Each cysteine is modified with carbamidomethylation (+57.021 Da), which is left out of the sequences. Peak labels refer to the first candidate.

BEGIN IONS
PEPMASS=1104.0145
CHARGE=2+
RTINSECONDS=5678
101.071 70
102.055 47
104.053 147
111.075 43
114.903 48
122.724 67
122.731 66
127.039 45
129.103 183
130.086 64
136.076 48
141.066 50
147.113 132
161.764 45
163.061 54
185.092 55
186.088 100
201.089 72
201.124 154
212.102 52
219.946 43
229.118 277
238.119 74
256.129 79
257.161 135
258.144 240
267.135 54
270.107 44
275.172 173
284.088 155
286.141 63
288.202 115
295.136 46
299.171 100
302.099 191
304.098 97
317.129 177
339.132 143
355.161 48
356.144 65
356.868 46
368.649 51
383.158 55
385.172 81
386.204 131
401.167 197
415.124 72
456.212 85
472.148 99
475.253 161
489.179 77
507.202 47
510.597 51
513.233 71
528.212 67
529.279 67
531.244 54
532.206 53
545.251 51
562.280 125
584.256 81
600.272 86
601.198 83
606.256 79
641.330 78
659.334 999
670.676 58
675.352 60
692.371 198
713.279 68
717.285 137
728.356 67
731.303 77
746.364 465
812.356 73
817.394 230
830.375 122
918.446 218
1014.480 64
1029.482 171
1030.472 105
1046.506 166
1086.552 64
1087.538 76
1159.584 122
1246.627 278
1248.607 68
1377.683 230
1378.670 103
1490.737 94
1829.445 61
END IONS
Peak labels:
147.113: y1
275.172: y2
475.253: y4
562.280: y5
659.334: y6
746.364: y7
817.394: y8
918.446: y9
1046.506: y10
1159.584: y11
1246.627: y12
1377.683: y13
1490.737: y14
229.118: b2
286.141: b3
401.167: b4
532.206: b5
717.285: b7
830.375: b8
129.103: y1-18
130.086: y1-17
257.161: y2-18
386.204: y3-18
545.251: y5-17
641.330: y6-18
728.356: y7-18
1029.482: y10-17
383.158: b4-18
812.356: b8-18
201.124: a2
258.144: a3
185.092: int. SP
186.088: int. GQ
201.089: int. AE
238.119: int. ASP-18
256.129: int. ASP
284.088: int. EGD-18
299.171: int. GQL
302.099: int. EGD
304.098: int. GDM
317.129: int. MGQ
385.172: int. PSAE
513.233: int. PSAEQ
101.071: imm Q
102.055: imm E
104.053: imm M
Potential peptides:
1) VEGDMGQLMSIQTASPSAEQK (very high, 99%)
PTMs: none
Molecular formula: C90H151N25O35S2
Calculated monoisotopic mass: 2206.0246 Da
Cleavages seen: 17 of 20
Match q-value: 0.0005

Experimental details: The digest was prepared with trypsin. These are HCD spectra acquired on Q Exactive.